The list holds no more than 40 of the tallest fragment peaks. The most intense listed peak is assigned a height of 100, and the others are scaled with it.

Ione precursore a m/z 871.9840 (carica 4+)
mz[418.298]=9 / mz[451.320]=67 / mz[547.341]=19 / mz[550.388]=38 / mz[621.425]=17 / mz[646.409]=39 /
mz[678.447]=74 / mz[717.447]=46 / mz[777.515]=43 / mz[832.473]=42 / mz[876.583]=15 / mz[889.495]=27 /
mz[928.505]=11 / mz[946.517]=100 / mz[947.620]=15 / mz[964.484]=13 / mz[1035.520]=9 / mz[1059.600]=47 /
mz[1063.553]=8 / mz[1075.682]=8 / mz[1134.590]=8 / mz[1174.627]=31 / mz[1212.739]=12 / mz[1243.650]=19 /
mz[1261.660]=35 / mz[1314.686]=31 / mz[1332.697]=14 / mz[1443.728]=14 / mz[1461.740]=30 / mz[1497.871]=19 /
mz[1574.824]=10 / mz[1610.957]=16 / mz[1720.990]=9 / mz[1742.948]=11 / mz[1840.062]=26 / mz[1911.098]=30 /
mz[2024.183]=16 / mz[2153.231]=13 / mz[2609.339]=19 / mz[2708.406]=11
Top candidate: [TMTpro]-LEVADGGLDSAELATQLGVEHQAVVGAVK[TMTpro]
Certainty: 0.99
Close rivals: nothing close
Modified residues: a TMTpro tag on the N-terminus and a TMTpro tag on K29 | Theoretical neutral mass: 3483.9070 Da | Bonds covered: 25 of 28 | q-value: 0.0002 | Neutral mass: 3483.907 Da | Residues whose order the peaks leave open: T15-Q16, G18-E20
Peak assignments: {"b1": 418.298, "y1": 451.320, "b2": 547.341, "y2": 550.388, "y3": 621.425, "b3": 646.409, "y4": 678.447, "b4": 717.447, "y5": 777.515, "b5": 832.473, "y6": 876.583, "b6": 889.495, "b7-H2O": 928.505, "b7": 946.517, "y7": 947.620, "b8": 1059.600, "y8": 1075.682, "b9": 1174.627, "y9": 1212.739, "b10-H2O": 1243.650, "b10": 1261.660, "b11-H2O": 1314.686, "b11": 1332.697, "b12-H2O": 1443.728, "b12": 1461.740, "y12": 1497.871, "b13": 1574.824, "y13": 1610.957, "y14-H2O": 1720.990, "y15": 1840.062, "y16": 1911.098, "y17": 2024.183, "y18": 2153.231, "b23": 2609.339, "b24": 2708.406}

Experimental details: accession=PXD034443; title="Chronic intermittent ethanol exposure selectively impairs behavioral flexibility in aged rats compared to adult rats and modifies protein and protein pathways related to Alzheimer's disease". Source organism: Rattus norvegicus. Experimental condition: material: hippocampus; time: aged (70 weeks old at start); tmt mix: ethanol gavage and water gavage rats; fraction: 21. Protease for the digest: trypsin. Data acquired on Q Exactive HF.